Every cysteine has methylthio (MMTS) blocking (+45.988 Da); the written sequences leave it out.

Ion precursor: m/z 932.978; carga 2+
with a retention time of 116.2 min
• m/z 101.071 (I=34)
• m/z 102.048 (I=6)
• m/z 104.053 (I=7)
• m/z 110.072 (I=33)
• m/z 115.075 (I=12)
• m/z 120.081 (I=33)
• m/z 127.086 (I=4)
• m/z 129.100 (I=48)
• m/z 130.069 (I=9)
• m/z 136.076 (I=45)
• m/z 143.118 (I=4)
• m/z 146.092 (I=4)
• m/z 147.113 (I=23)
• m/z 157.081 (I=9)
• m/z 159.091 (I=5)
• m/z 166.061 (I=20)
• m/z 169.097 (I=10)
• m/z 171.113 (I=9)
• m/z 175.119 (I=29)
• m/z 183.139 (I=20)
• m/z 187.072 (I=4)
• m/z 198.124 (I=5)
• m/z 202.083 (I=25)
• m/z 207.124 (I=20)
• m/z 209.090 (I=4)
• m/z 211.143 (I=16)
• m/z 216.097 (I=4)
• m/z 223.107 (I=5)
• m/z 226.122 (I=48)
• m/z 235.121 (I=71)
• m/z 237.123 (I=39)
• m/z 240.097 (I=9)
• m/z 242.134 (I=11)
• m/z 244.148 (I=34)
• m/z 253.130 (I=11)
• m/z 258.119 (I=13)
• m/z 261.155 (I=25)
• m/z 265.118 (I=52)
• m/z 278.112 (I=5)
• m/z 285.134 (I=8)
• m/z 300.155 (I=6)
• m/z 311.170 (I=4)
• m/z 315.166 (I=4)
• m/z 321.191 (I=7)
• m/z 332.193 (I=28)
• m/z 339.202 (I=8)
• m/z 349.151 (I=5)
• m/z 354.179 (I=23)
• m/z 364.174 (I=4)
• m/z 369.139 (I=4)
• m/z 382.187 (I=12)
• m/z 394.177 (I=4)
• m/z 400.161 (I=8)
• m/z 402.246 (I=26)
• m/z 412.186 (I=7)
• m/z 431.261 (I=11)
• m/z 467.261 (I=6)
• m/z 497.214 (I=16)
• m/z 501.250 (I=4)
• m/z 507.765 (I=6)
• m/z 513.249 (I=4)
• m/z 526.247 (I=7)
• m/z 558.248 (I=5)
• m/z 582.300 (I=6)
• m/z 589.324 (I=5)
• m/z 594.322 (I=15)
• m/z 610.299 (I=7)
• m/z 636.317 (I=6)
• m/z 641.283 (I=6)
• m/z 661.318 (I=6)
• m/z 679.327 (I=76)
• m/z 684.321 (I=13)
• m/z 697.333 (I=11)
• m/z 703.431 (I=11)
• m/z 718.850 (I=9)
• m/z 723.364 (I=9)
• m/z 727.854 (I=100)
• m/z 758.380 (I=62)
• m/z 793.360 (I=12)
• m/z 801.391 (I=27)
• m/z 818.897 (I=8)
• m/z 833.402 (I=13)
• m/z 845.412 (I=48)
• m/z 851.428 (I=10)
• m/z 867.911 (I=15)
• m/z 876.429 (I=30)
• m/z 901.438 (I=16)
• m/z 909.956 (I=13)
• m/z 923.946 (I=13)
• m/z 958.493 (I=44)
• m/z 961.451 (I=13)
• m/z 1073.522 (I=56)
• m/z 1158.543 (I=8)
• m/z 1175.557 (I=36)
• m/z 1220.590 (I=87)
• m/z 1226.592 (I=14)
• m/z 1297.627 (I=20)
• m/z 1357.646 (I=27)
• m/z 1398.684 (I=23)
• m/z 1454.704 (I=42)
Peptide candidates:
- LPQQTADFLQEYVANK | 99%
PTMs: none | Molecular formula: C84H129N21O27 | Monoisotopic mass: 1863.9367 Da | Share of listed intensity explained: 23% | Taxon: Gallus gallus | Neutral mass: 1863.941 Da
What each peak is: Imm-Q = 101.071, Imm-F = 120.081, Imm-Y = 136.076, y1 = 147.113, b2 = 211.143, y2 = 261.155, y3-NH3 = 315.166, b3-H2O = 321.191, y3 = 332.193, b3 = 339.202, internal-PQQ = 354.179, y4 = 431.261, b4 = 467.261, y5 = 594.322, internal-PQQTAD = 641.283, y6 = 723.364, y14-H2O(2+) = 818.897, y7-H2O = 833.402, y7 = 851.428, y15-NH3(2+) = 867.911, y15(2+) = 876.429, b8 = 901.438, y10 = 1226.592, y11 = 1297.627, y12 = 1398.684

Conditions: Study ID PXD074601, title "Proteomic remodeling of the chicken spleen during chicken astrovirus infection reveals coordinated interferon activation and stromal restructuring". Sample origin: Gallus gallus. Recorded for this sample: strain: specific-pathogen-free White Leghorn; material: spleen; time: 4 days post-infection. Digested with trypsin. Instrument: Q Exactive.